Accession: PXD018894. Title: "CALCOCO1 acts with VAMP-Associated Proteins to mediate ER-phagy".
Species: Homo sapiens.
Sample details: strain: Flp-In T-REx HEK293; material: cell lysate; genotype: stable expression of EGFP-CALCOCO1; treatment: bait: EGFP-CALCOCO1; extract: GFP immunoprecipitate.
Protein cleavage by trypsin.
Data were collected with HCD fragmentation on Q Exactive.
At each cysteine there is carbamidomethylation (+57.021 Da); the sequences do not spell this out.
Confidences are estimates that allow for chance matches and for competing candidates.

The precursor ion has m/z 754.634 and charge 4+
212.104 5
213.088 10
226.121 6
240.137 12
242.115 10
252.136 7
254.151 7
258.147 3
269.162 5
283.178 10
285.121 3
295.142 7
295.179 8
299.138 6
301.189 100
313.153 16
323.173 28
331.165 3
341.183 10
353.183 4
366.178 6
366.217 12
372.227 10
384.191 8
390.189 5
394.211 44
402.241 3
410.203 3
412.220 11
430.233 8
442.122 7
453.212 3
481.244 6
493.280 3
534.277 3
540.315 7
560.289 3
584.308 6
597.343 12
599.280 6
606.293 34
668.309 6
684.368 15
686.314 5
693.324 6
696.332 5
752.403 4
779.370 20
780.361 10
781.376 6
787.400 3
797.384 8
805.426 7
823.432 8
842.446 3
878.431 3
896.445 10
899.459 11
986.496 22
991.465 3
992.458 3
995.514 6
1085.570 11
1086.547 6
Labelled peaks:
301.19,y3 +PGK
372.23,y4 +A
540.32,y6 +PA
597.34,y7 +G
684.37,y8 +S
842.45,y10 +SA
899.46,y11 +G
986.50,y12 +S
1085.57,y13 +V
430.23,b5
584.31,b7 +PG
752.40,b9 +PA
823.43,b10 +A
283.18,y3-H2O
534.28,y13-H2O^2+
254.15,b3-H2O
341.18,b4-H2O
412.22,b5-H2O
805.43,b10-H2O
226.12,internal-APG
240.14,internal-PAA
242.12,internal-SGP
252.14,internal-PGP
313.15,internal-SAPG
323.17,internal-APGP
331.17,internal-TASA
353.18,internal-PPGT
384.19,internal-PGTGA
394.21,internal-PGPAA
481.24,internal-PPGTGA
Match: VTASAPGPAAPDPPGTGASGATVVSGSASGPAAPGK
Confidence in the match: probable, 90%
Modified residues: none
Molecular formula: C128H207N37O47
Backbone bonds with an ion: 13 of 35
From protein: Transcription initiation factor TFIID subunit 5 (TAF5, Q15542)
Protein positions: 151-186
Protein's organism: Homo sapiens
Precursor neutral mass: 3014.507 Da
Order not shown by the fragments: V1-A5, P6-G7, P8-A9, P11-V23, S27-A28, P31-A32, P34-K36